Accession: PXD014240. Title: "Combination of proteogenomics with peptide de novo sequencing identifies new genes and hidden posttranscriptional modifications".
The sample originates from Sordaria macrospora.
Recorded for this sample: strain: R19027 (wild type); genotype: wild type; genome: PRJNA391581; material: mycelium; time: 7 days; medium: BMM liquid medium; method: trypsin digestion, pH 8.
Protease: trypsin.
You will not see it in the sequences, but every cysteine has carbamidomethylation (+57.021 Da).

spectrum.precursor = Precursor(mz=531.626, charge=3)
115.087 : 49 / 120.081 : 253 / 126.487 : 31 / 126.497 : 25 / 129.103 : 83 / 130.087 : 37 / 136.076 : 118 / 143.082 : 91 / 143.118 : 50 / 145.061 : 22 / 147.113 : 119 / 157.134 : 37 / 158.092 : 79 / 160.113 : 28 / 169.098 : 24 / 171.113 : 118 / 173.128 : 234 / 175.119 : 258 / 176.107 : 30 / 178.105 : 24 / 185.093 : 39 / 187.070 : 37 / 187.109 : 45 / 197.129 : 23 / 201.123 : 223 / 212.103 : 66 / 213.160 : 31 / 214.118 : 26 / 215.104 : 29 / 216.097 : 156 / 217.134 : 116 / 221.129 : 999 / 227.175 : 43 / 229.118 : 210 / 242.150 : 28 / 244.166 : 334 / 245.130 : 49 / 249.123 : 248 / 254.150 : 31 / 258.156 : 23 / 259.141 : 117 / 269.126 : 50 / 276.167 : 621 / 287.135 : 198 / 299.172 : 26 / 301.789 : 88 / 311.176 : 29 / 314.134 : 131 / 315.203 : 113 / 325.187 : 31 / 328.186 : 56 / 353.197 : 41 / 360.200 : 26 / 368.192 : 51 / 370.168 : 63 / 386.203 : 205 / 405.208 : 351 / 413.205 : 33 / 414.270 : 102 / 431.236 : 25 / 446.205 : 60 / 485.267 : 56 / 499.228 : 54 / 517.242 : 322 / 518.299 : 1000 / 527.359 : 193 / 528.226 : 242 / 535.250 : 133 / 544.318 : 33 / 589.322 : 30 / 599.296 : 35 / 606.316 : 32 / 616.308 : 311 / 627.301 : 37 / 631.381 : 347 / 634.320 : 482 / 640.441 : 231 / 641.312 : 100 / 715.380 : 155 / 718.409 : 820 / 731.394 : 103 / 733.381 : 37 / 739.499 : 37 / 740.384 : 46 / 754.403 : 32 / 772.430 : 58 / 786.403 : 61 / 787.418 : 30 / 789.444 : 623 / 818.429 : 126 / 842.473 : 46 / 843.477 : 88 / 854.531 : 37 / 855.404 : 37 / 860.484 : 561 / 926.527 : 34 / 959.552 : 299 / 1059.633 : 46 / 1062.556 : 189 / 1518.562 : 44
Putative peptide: TFSGAAVVAASILETR
Confidence: very strong, 99%
Competing matches: none in contention
Matched intensity: 67%
Protein's organism: Sordaria macrospora
Residues the ladder does not order: T1-F2, S3-A6
Fragment assignments:
- 175.119: y1
- 276.167: y2
- 405.208: y3
- 518.299: y4
- 631.381: y5
- 718.409: y6
- 789.444: y7
- 860.484: y8
- 959.552: y9
- 249.123: b2
- 535.250: b6
- 634.320: b7
- 733.381: b8
- 158.092: y1-NH3
- 258.156: y2-H2O
- 259.141: y2-NH3
- 842.473: y8-H2O
- 446.205: b5-H2O
- 517.242: b6-H2O
- 616.308: b7-H2O
- 715.380: b8-H2O
- 221.129: a2
- 115.087: int. AA-CO
- 143.082: int. AA
- 143.118: int. AV-CO
- 145.061: int. SG
- 171.113: int. AV
- 173.128: int. SI-CO
- 201.123: int. SI
- 216.097: int. SGA
- 227.175: int. IL
- 242.150: int. AAV
- 287.135: int. SGAA
- 299.172: int. GAAV
- 120.081: F immonium
Probable co-eluting peptide: VEVPTDVDVILVAPK [z=3] - y1 147.113, b2 229.118, y2 244.166, y3 315.203, b3 328.186, y4 414.270, y5 527.359, y6 640.441, b6 641.312, b7 740.384, y8 854.531, b8 855.404